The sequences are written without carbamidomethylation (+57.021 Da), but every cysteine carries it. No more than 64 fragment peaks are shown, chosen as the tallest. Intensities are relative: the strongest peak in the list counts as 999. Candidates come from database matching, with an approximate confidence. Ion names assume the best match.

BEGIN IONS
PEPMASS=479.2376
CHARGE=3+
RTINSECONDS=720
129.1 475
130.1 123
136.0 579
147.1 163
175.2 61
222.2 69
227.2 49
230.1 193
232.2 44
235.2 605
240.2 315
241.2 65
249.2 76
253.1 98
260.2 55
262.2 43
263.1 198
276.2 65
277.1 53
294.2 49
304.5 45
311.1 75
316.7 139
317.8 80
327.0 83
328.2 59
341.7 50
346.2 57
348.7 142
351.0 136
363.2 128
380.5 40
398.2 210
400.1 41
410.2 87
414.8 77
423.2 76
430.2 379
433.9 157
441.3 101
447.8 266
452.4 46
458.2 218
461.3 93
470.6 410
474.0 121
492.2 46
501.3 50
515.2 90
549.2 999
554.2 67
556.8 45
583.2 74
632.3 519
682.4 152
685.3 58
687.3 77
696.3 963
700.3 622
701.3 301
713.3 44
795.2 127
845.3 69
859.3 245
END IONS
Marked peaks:
136.0	imm(Y)
129.1	y1-H2O
147.1	y1
433.9	b7^2 or y10^3
515.2	b8^2
327.0	b5^2
685.3	y5
260.2	y2
294.2	b2
Peptide candidates: {"HRQETVDYM[Oxidation]IK": "90%"}
Modifications: oxidation on M9
Theoretical neutral mass: 1434.6925 Da
Taxon: Homo sapiens
Measured neutral mass: 1434.691 Da
Residues the ladder does not order: H1-R2, Q3-T5, D7-Y8

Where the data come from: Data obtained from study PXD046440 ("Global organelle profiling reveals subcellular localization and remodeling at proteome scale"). The study's record names Homo sapiens and Human coronavirus OC43. Sample details: strain: HEK293; material: cells. Protein cleavage by trypsin. MS/MS on Orbitrap Fusion Lumos, fragmentation by HCD. The fragment scans are low resolution (about ±0.5 m/z).